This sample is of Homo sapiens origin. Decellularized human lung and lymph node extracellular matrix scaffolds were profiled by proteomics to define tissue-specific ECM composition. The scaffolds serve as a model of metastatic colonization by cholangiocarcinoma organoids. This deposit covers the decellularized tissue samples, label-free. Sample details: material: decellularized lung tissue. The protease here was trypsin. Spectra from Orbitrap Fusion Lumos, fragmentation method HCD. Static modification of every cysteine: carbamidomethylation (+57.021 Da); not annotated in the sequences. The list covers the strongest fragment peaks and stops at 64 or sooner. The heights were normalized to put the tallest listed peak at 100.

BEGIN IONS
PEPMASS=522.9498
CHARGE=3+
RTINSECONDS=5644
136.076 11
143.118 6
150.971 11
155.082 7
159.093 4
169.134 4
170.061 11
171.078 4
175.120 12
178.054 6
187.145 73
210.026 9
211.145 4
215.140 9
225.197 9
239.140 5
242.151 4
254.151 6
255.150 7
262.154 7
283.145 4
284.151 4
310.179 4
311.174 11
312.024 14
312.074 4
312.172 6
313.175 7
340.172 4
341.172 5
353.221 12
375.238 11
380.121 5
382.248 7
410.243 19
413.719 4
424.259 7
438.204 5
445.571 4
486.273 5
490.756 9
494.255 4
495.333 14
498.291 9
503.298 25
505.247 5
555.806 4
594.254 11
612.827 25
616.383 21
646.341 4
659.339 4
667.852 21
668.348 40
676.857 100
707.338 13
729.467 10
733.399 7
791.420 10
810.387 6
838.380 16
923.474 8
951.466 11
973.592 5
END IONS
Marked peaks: y1 (175.120), y2 (262.154), y3 (375.238), y4 (503.298), y5 (616.383), y6 (729.467), y8 (973.592), y9++ (555.806), y10++ (612.827), y11++ (676.857), y12++ (733.399), b2 (215.140), b5 (594.254), b6 (707.338), b7 (838.380), b8 (951.466), y4-NH3 (486.273), y11-H2O++ (667.852), y11-NH3++ (668.348), a2 (187.145), a7 (810.387), a8 (923.474), IQ internal (242.151), QND[Cation:Na] internal (380.121)
Interpretation: TIQNDIMLLQLSR + a sodium ion in place of a proton (+21.982 Da) (site open) (prob. 90%)
Protein: Cathepsin G (CTSG, P08311)